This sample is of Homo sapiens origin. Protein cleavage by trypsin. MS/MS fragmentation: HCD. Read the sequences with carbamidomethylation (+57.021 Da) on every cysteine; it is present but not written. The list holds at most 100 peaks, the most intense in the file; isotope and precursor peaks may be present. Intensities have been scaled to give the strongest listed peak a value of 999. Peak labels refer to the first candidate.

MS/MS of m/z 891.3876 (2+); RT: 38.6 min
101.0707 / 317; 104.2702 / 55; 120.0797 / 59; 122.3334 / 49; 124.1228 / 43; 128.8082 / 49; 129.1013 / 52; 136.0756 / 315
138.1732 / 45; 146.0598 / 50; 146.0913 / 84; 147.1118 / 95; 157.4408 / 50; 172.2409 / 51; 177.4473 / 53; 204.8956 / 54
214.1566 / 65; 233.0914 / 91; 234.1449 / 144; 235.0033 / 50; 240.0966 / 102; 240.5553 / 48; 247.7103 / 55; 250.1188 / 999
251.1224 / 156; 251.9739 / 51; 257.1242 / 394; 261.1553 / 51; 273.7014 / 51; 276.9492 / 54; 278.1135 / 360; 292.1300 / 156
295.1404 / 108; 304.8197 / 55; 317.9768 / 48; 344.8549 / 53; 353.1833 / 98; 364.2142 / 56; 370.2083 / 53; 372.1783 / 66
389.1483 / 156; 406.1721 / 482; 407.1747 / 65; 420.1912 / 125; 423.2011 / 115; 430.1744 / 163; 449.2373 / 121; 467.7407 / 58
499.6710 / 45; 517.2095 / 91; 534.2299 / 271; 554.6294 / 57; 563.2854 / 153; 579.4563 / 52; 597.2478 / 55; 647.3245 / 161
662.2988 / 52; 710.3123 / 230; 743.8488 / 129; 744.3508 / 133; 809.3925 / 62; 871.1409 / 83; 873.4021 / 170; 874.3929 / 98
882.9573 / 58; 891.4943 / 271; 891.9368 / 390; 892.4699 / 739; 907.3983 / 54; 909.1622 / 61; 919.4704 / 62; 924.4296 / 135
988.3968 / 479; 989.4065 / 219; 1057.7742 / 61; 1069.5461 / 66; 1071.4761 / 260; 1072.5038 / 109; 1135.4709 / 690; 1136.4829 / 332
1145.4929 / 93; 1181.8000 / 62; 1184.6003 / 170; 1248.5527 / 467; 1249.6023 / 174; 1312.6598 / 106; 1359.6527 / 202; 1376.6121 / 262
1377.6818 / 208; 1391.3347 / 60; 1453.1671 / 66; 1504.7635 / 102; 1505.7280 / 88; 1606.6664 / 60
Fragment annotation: 101.0707 (immonium Q), 120.0797 (immonium F), 129.1013 (y1-H2O), 136.0756 (immonium Y), 147.1118 (y1), 234.1449 (y2), 250.1188 (a2), 251.1224 (a2 iso1), 257.1242 (QQ internal), 278.1135 (b2), 292.1300 (YQ internal), 370.2083 (QQL internal), 389.1483 (b3-NH3), 406.1721 (b3), 407.1747 (b3 iso1), 449.2373 (y4), 517.2095 (b4-NH3), 534.2299 (b4), 710.3123 (y6), 988.3968 (y8), 989.4065 (y8 iso1), 1071.4761 (y9-CH4SO), 1135.4709 (y9), 1136.4829 (y9 iso1), 1248.5527 (y10), 1376.6121 (y11)
Suggested sequence: NYQQLFDYM[+15.9949]NSQSK
Confidence in the match: 0.90
Calculated monoisotopic mass: 1780.7726 Da; Error: -6.7 ppm; Matched intensity: 52%; Cleavages seen: 9 of 13; From protein: Alpha-mannosidase 2 (MAN2A1, Q16706); Protein positions: 441-454; Protein's organism: Homo sapiens; Order not fixed by the main ion series: N1-Y2, D7-Y8, M9-N10, S11-Q12